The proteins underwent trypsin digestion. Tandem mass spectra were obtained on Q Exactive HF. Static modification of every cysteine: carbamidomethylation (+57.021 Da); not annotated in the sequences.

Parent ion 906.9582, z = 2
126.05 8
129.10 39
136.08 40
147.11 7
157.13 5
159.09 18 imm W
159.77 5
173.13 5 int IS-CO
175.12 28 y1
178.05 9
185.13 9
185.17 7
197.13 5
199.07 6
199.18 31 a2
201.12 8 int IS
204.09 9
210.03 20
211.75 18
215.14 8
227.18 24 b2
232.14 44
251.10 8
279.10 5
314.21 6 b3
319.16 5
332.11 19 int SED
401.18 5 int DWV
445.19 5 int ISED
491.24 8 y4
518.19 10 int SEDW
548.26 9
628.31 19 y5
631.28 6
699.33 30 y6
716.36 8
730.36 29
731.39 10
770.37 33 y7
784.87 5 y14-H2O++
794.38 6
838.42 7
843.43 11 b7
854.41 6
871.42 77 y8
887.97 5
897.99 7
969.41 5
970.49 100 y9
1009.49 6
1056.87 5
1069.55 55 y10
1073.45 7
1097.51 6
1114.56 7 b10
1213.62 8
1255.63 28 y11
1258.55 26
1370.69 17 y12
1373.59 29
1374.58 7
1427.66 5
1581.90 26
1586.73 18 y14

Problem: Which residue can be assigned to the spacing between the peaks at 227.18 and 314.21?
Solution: With a residue mass of 87.03, serine (S) matches the gap of 87.03.

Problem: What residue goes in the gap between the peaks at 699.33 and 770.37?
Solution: The step is 71.04; alanine (A) has residue mass 71.04 and matches it.

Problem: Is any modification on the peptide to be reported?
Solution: Nope.

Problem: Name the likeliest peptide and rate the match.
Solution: LISEDWVVTAAHCGVR
Estimated confidence: almost certain
Could also be: none

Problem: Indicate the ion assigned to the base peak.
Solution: m/z 970.49 is due to y9, that is, the last 9 residues (VTAAHCGVR), charge 1+.

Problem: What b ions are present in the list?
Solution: b2, b3, b7 and b10.

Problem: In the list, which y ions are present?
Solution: y1, y4, y5, y6, y7, y8, y9, y10, y11, y12 and y14.